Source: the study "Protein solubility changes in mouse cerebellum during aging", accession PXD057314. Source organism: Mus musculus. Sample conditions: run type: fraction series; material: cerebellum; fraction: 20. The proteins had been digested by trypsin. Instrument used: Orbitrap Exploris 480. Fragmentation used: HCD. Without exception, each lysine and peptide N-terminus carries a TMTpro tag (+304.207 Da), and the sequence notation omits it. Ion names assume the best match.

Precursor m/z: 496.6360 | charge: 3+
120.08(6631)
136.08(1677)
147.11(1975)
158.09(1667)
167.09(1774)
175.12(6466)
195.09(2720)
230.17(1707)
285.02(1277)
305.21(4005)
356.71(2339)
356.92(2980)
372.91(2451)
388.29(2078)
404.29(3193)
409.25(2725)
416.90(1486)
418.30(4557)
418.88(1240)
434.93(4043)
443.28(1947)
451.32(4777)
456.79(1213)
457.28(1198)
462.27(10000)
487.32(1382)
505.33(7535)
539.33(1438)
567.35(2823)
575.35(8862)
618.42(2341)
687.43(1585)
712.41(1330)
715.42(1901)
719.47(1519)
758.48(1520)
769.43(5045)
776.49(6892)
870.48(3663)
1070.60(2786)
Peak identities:
y1 +R: 175.12
y4 +STV: 462.27
y5 +I: 575.35
y6 +H: 712.41
y6(2+): 356.71
y7 +G: 769.43
y8 +T: 870.48
y10 +SL: 1070.60
b1 +L: 418.30
b2 +S: 505.33
b3 +L: 618.42
b4 +T: 719.47
b5 +G: 776.49
b6(2+) +H: 457.28
y1-17: 158.09
b2-18: 487.32
b5-18: 758.48
GH-28 internal: 167.09
GH internal: 195.09
cleaved tag: 305.21
Interpretation: LSLTGHISTVR (prob. 99%)
PTMs: only the fixed ones
Calculated mass: 1486.8792 Da
Bond coverage: 8 of 10
Source protein: Pleiotropic regulator 1 (Plrg1, Q922V4)
Residues: 239-249
Order not shown by the fragments: S8-V10